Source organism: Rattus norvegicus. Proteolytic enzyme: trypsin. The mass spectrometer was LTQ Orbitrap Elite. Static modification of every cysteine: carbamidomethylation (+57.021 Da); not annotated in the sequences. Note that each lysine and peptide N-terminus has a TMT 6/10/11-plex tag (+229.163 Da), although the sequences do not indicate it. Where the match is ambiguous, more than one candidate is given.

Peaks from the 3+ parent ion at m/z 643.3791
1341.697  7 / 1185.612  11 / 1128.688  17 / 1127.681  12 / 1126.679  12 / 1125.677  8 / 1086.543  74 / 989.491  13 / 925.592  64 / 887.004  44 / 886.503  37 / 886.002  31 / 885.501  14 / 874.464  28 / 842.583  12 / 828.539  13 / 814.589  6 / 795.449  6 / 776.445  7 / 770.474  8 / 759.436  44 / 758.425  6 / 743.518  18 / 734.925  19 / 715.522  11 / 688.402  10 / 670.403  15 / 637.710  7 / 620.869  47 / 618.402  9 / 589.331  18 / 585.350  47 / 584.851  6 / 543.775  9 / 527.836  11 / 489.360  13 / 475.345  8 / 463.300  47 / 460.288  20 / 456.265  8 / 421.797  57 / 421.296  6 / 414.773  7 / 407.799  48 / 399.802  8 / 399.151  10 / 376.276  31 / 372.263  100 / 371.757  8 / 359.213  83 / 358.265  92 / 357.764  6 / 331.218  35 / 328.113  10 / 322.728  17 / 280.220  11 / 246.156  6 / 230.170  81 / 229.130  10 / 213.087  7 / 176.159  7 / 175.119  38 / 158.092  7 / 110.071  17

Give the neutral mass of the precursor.
Multiplying (m/z − 1.00728) by 3 gives a neutral mass of 1927.115 Da.

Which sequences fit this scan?
#1 KGVVPDDAVETLAR | almost certain, 99%

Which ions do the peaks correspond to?
175.12 = y1+; 246.16 = y2+; 460.29 = y4+; 589.33 = y5+; 688.40 = y6+; 759.44 = y7+; 874.46 = y8+; 989.49 = y9+; 1086.54 = y10+; 543.78 = y10++; 1185.61 = y11+; 1341.70 = y13+; 322.73 = b2++; 743.52 = b3+; 372.26 = b3++; 842.58 = b4+; 421.80 = b4++; 527.84 = b6++; 585.35 = b7++; 620.87 = b8++; 670.40 = b9++; 734.93 = b10++; 158.09 = y1-NH3+; 229.13 = y2-NH3+; 776.45 = b11-H2O++; 715.52 = a3+; 814.59 = a4+; 213.09 = internal-PD; 328.11 = internal-PDD; 399.15 = internal-PDDA; 230.17 = intact tag

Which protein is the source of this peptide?
Calpastatin (Cast, P27321), residues 431 to 444.

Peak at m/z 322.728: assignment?
m/z: 322.728 | Ion: b2++ | Description: the first 2 residues (KG), charge 2+